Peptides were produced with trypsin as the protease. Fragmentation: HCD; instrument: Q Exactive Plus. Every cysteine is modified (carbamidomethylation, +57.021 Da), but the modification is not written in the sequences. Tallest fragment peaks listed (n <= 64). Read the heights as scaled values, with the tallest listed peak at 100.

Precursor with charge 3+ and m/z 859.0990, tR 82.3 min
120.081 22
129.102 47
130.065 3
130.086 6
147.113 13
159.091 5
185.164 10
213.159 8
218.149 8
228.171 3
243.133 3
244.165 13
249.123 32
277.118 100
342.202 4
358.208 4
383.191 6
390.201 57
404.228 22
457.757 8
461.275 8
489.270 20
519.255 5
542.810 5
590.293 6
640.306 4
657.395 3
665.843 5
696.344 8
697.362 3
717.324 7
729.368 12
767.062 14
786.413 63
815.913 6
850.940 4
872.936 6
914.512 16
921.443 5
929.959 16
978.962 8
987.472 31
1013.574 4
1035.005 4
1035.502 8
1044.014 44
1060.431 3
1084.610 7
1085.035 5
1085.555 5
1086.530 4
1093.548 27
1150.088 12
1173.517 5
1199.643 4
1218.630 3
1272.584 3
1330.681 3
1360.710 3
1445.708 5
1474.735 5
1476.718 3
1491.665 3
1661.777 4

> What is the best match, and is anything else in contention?
FEIVLDNNGKDMDAVKPVADWAK
ID confidence: very high

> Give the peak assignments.
y1 at 147.113; y2 at 218.149; y3 at 404.228; y4 at 519.255; y5 at 590.293; y7 at 786.413; y8 at 914.512; y8^2 at 457.757; y9 at 1013.574; y10 at 1084.610; y10^2 at 542.810; y11 at 1199.643; y12 at 1330.681; y12^2 at 665.843; y13 at 1445.708; y15^2 at 815.913; y16^2 at 872.936; y17^2 at 929.959; y18^2 at 987.472; y19^2 at 1044.014; y20^2 at 1093.548; y20^3 at 729.368; y21^2 at 1150.088; y21^3 at 767.062; b2 at 277.118; b3 at 390.201; b4 at 489.270; b13 at 1491.665; b15 at 1661.777; b20^2 at 1086.530; y1-H2O at 129.102; y1-NH3 at 130.086; y17-NH3^2 at 921.443; y18-NH3^2 at 978.962; y19-H2O^2 at 1035.005; y19-NH3^2 at 1035.502; y20-NH3^2 at 1085.035; a2 at 249.123; a4 at 461.275; internal IV-CO at 185.164; internal IV at 213.159; internal VK at 228.171; internal EI at 243.133; internal EIV at 342.202; internal PVAD at 383.191; internal PVADWA at 640.306; imm. F at 120.081; imm. W at 159.091